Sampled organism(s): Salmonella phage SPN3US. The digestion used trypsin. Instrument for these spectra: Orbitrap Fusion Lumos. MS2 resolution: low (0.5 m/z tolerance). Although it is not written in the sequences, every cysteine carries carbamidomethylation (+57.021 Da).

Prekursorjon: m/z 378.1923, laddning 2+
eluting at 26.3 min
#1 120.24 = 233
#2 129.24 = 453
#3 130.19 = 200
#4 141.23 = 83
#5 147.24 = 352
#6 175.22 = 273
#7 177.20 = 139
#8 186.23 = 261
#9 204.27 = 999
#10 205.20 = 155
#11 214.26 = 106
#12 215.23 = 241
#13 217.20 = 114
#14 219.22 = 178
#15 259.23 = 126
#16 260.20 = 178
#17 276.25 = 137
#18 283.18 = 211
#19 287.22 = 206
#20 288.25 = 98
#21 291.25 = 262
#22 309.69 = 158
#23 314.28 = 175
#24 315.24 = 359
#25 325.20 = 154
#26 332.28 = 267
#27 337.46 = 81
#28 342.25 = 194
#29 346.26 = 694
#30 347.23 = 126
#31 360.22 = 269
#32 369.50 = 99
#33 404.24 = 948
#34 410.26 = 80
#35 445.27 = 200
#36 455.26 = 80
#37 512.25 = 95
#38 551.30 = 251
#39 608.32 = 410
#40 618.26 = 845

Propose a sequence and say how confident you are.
{"M(ox)GFLSGK": "very strong, 99%"}

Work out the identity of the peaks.
- 204.27: y2
- 404.24: y4
- 129.24: y1-H2O
- 608.32: y6
- 147.24: y1
- 291.25: y3
- 186.23: y2-H2O
- 551.30: y5
- 177.20: a2
- 276.25: y5++
- 369.50: parent-H2O++

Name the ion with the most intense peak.
Peak at m/z 204.27, assigned y2: the last 2 residues (GK), charge 1+.

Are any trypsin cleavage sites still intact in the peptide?
Count: 0.

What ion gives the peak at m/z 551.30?
The m/z 551.30 peak is y5, meaning the last 5 residues (FLSGK), charge 1+.

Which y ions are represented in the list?
y1, y2, y3, y4, y5 and y6.